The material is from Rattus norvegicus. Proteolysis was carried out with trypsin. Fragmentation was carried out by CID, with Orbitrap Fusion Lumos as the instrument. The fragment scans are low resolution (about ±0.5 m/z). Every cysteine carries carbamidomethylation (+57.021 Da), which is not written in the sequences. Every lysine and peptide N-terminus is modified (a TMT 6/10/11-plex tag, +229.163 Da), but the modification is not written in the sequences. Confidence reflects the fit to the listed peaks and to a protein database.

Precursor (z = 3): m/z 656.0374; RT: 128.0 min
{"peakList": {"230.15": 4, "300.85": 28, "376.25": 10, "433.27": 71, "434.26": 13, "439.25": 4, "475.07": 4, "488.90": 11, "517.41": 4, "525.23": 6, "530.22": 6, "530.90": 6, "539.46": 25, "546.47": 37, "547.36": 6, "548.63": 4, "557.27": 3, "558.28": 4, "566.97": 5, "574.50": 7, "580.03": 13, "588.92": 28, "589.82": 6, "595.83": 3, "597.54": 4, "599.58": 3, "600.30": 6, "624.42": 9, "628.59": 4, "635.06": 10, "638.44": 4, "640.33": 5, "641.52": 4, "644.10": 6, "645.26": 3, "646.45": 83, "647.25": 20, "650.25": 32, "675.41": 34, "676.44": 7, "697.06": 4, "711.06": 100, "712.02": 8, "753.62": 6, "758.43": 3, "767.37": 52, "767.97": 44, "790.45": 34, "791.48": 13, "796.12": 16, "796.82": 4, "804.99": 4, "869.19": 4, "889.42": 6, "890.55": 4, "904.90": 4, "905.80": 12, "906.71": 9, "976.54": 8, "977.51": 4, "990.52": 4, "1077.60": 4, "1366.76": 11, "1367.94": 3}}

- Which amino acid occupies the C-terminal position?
  Lysine, i.e. K.

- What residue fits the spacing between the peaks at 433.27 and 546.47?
  A difference of 113.20 is observed; it matches leucine or isoleucine (L/I), residue mass 113.08.

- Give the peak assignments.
  376.25 -> y1 +K, 433.27 -> y2 +G, 546.47 -> y3 +L, 675.41 -> y4 +E, 790.45 -> y5 +D, 889.42 -> y6 +V, 990.52 -> y7 +T, 1366.76 -> y11, 600.30 -> b3 +RVD, 300.85 -> b3^2+, 439.25 -> b6^2+ +YGG, 976.54 -> b7 +V, 488.90 -> b7^2+, 1077.60 -> b8 +T, 539.46 -> b8^2+, 588.92 -> b9^2+ +V, 646.45 -> b10^2+ +D, 711.06 -> b11^2+ +E, 767.37 -> b12^2+ +L, 796.12 -> b13^2+ +G, 580.03 -> b9-H2O^2+, 758.43 -> b12-H2O^2+, 650.25 -> precursor-H2O^3+, 434.26 -> y2 M+1, 547.36 -> y3 M+1, 676.44 -> y4 M+1, 791.48 -> y5 M+1, 890.55 -> y6 M+1, 977.51 -> b7 M+1, 1367.94 -> y11 M+1

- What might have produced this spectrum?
  RVDYGGVTVDELGK, probability 99%

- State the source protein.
  Phosphatidylethanolamine-binding protein 1 (Pebp1, P31044), residues 26 to 39.

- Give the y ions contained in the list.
  y1, y2, y3, y4, y5, y6, y7 and y11.

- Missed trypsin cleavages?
  The enzyme failed to cut after R1, giving a count of 1.